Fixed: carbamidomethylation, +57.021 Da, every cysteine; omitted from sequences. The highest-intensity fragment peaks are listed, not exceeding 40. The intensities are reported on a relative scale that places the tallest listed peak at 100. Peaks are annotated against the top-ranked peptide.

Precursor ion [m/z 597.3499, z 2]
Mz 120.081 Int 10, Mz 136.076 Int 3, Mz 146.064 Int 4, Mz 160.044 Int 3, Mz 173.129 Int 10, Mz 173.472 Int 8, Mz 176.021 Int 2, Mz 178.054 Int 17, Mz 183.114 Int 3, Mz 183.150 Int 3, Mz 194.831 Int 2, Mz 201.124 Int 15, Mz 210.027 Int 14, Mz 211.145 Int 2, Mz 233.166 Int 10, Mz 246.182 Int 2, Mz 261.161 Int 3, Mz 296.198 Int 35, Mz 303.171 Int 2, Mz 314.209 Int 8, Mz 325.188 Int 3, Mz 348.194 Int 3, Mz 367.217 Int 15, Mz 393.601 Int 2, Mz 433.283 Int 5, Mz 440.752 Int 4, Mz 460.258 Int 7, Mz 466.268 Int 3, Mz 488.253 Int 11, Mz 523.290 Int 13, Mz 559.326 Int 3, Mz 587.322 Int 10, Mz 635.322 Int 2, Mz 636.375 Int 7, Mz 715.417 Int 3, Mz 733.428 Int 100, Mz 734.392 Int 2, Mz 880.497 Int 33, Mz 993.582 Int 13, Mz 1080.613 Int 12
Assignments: 246.182 (y2 +VK), 466.268 (y4 +GY), 523.290 (y5 +G), 636.375 (y6 +L), 733.428 (y7 +P), 367.217 (y7²⁺), 880.497 (y8 +F), 440.752 (y8²⁺), 993.582 (y9 +L), 1080.613 (y10 +S), 201.124 (b2 +LS), 314.209 (b3 +L), 183.114 (b2-H2O), 296.198 (b3-H2O), 173.129 (a2), 183.150 (internal PL-CO), 211.145 (internal PL), 233.166 (internal LF-CO), 261.161 (internal LF), 325.188 (internal PLGG), 348.194 (internal SLF), 488.253 (internal PLGGY), 587.322 (internal PLGGYV), 120.081 (Imm-F), 136.076 (Imm-Y)
Potential peptides: {"LSLFPLGGYVK": "confident"}
Mods: none
Precursor mass error: -0.3 ppm
Bonds covered: 8 of 10
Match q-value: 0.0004
Stretches of unproven order: G8-Y9, V10-K11

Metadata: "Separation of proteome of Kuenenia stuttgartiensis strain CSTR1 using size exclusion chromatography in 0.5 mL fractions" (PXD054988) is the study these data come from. Derived from Candidatus Kuenenia stuttgartensis. The sample: run type: fraction series; strain: CSTR1; material: cell extract; extract: size exclusion fraction F4 (0.5 mL); fraction: F4. Protease: trypsin. Instrument and fragmentation method: Orbitrap Fusion, HCD.